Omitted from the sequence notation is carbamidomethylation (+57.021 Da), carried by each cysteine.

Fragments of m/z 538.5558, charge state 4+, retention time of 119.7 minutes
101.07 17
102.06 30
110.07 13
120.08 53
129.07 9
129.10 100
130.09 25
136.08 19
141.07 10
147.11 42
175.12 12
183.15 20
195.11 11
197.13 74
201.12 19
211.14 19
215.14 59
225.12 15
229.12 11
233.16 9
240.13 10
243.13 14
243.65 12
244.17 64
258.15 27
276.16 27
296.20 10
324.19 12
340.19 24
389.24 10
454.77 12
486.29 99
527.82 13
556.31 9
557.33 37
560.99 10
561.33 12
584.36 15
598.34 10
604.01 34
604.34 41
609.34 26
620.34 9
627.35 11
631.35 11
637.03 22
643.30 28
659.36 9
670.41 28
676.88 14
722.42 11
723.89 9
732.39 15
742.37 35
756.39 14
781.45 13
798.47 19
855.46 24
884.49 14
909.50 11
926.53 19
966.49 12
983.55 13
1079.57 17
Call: ELVERLEDLKQQLAPLEK - 99%
Calculated monoisotopic mass: 2150.1947 Da
Backbone bonds with an ion: 14 of 17
Protein: Calcium uniporter protein, mitochondrial (Mcu, Q3UMR5)
Organism: Mus musculus
Observed mass: 2150.194 Da
Peak annotations:
- immonium Q, 101.07
- a1, 102.06
- y1-H2O, 129.10
- y1-NH3, 130.09
- y1, 147.11
- internal-PL-CO, 183.15
- internal-VE-CO, 201.12
- internal-PL, 211.14
- a2, 215.14
- b2-H2O, 225.12
- internal-VE, 229.12
- b2, 243.13
- y4++, 243.65
- y2-H2O, 258.15
- y2, 276.16
- b3-H2O, 324.19
- internal-PLE, 340.19
- y3, 389.24
- y8-H2O++, 454.77
- y4, 486.29
- y9++, 527.82
- y5, 557.33
- y14+++, 560.99
- y14+++ M+1, 561.33
- y10++, 584.36
- y15+++, 604.01
- b10-H2O++, 604.34
- b5-H2O, 609.34
- b5, 627.35
- y16+++, 637.03
- y6, 670.41
- b6-H2O, 722.42
- b12-H2O++, 732.39
- y7-NH3, 781.45
- y7, 798.47
- y8-NH3, 909.50
- y8, 926.53
- b8-H2O, 966.49
- b9-H2O, 1079.57

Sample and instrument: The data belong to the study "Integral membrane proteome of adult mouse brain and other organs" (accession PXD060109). Species of origin: Mus musculus. Recorded for this sample: genotype: wild type; material: intestine; extract: integral membrane fraction (carbonate-extracted); time: adult. Digestion enzyme: trypsin.